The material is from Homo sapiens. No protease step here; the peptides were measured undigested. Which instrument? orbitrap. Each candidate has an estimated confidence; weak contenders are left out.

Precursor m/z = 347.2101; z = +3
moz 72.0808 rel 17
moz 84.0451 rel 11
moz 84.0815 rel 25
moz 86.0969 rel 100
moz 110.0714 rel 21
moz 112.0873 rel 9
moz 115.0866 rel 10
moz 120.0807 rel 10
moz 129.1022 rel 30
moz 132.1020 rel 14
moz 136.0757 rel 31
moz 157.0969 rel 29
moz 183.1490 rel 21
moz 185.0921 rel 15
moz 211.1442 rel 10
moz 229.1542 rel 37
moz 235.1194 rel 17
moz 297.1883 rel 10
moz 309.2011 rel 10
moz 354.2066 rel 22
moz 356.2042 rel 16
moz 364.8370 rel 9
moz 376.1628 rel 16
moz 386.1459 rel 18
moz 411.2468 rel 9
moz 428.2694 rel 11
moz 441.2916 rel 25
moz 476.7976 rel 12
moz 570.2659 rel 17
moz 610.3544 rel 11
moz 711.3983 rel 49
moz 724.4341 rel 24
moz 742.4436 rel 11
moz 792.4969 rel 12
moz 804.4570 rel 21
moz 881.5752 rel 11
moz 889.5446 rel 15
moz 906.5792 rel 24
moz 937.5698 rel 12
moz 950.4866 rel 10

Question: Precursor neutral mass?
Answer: Subtract 1.00728 from the m/z and multiply the result by 3: 1038.608 Da.

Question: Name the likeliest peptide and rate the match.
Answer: SPLKKEQPL
Posterior probability: 0.99
Other contenders: n/a

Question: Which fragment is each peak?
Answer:
84.05 E-H2O immonium
84.08 K-NH3 immonium
86.10 L/I immonium
132.10 y(1)
157.10 a(2)
185.09 b(2)
211.14 y(2)-H2O
229.15 y(2)
428.27 y(7) 2+
476.80 y(8) 2+
724.43 y(6)-H2O
742.44 y(6)

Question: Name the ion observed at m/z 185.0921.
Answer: The identity of the m/z 185.0921 peak is b(2): the first 2 residues (SP), charge 1+.

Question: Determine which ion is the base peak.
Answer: m/z 86.0969 corresponds to L/I immonium, i.e. the immonium ion of leucine or isoleucine.

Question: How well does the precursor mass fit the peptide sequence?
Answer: Calculated m/z: 347.2097; error: +1.1 ppm.

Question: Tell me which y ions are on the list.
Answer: y1, y2, y6, y7 and y8.